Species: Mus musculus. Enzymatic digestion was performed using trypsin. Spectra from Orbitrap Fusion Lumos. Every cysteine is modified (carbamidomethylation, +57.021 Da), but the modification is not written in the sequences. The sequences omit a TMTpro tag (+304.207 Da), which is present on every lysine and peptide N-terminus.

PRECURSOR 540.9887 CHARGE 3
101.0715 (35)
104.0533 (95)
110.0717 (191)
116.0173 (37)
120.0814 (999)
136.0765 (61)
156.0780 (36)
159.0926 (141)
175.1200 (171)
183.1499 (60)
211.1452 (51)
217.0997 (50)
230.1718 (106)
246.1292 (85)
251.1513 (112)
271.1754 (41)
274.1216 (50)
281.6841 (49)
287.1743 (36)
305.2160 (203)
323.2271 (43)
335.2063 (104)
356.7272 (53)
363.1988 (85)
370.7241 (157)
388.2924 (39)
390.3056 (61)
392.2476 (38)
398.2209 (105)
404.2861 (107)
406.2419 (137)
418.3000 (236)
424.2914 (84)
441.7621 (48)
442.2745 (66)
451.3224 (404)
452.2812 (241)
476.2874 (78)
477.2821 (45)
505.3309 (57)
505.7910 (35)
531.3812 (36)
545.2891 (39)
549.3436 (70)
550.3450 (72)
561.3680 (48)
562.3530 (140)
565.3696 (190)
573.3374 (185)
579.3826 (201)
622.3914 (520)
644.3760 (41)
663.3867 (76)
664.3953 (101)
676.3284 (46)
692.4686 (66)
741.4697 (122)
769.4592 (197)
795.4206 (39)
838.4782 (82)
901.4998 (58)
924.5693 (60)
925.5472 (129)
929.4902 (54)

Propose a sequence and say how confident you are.
- FIGFCIQK | very high

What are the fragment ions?
imm Q at 101.0715 | imm F at 120.0814 | int. CI-28 at 246.1292 | int. CI at 274.1216 | y2-17^2 at 281.6841 | tag ion at 305.2160 | a1 at 424.2914 | y1 at 451.3224 | b1 at 452.2812 | y2-18 at 561.3680 | y2-17 at 562.3530 | b2 at 565.3696 | y2 at 579.3826 | b3 at 622.3914 | y3 at 692.4686 | a4 at 741.4697 | b4 at 769.4592 | a5 at 901.4998 | b5 at 929.4902

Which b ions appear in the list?
b1, b2, b3, b4 and b5.

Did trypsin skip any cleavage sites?
Missed cleavages: none.

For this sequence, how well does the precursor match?
The deviation from the calculated m/z of 540.9858 is +5.4 ppm.